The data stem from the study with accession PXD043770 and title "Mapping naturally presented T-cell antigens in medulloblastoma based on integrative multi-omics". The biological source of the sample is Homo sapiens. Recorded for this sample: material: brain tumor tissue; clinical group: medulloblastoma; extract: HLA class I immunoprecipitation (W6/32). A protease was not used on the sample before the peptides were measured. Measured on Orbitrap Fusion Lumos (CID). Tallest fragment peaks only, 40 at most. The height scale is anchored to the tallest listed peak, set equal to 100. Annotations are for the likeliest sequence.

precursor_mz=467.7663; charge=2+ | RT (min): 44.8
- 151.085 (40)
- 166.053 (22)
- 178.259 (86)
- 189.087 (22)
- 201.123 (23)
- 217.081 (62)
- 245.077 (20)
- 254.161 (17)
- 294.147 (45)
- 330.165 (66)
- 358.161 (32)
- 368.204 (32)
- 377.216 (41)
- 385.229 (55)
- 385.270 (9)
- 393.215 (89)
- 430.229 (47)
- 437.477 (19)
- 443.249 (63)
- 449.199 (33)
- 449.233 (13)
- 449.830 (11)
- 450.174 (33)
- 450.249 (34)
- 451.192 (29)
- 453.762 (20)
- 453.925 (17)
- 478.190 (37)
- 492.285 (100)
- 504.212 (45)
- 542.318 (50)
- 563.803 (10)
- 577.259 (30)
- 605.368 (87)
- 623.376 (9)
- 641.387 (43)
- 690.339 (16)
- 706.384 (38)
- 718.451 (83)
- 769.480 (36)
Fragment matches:
- 166.053: y1 +M(+15.99)
- 294.147: y2 +K
- 393.215: y3 +V
- 492.285: y4 +V
- 605.368: y5 +L
- 718.451: y6 +L
- 217.081: b2 +SE
- 330.165: b3 +L
- 443.249: b4 +L
- 542.318: b5 +V
- 641.387: b6 +V
- 769.480: b7 +K
- 623.376: b6-H2O
- 189.087: a2
Peptide call: SELLVVKM(+15.99)
Estimated probability: 99%
Not ruled out: none found
Modified residues: oxidation on M8
Chemical formula: C41H75N9O13S
Calculated mass: 933.5205 Da
Protein match: Obscurin-like protein 1 (OBSL1, O75147)
Residues: 759-766
Species: Homo sapiens
Neutral mass: 933.518 Da
Order taken from the database: S1-E2